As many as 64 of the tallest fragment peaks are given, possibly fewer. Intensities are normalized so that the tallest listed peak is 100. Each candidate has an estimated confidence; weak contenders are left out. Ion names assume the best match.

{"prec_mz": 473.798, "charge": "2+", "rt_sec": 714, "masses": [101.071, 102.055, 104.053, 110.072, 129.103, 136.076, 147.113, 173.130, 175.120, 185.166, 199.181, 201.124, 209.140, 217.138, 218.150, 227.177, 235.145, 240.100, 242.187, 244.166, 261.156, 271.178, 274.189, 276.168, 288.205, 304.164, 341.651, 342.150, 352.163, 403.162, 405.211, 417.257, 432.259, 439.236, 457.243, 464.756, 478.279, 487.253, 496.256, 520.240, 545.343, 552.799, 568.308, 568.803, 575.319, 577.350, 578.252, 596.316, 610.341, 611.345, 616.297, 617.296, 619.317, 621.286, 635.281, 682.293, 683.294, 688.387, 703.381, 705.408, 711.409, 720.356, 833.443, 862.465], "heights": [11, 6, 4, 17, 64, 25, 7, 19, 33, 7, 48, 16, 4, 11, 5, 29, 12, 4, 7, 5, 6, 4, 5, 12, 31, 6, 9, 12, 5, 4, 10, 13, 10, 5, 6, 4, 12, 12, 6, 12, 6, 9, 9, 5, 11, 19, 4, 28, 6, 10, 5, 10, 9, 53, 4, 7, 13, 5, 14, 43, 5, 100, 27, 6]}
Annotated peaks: y1 +R = 175.120, y2 +V = 274.189, y4 +GF = 478.279, y5 +V = 577.350, y6 +Q = 705.408, y7 2+ +K = 417.257, b2 +LK = 242.187, y6-NH3 = 688.387, imm. Q = 101.071
Matches:
* LKQVGFVR (prob. 90%)
Modified residues: none
Chemical formula: C44H75N13O10
Monoisotopic mass: 945.5760 Da
Cleavages seen: 6 of 7
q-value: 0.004
Organism: Acididesulfobacillus acetoxydans
Order not shown by the fragments: G5-F6
Another precursor seems to contribute: ILVTDETR/2 at m/z 473.77, with b2 = 227.177, y2 = 276.168, y3 = 405.211, y4 = 520.240, y5 = 621.286, y6 = 720.356, y7 = 833.443

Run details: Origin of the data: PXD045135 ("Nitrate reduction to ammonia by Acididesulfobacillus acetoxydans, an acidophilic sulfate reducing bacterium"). The sample was taken from Acididesulfobacillus acetoxydans. The sample: strain: DSM 29876; material: cells; medium: anoxic basal medium with glycerol and yeast extract; time: mid-exponential phase; treatment: sulfate as electron acceptor (20 mM sulfate). The proteins had been digested by trypsin. Spectra were recorded on Orbitrap Exploris 480 using HCD fragmentation.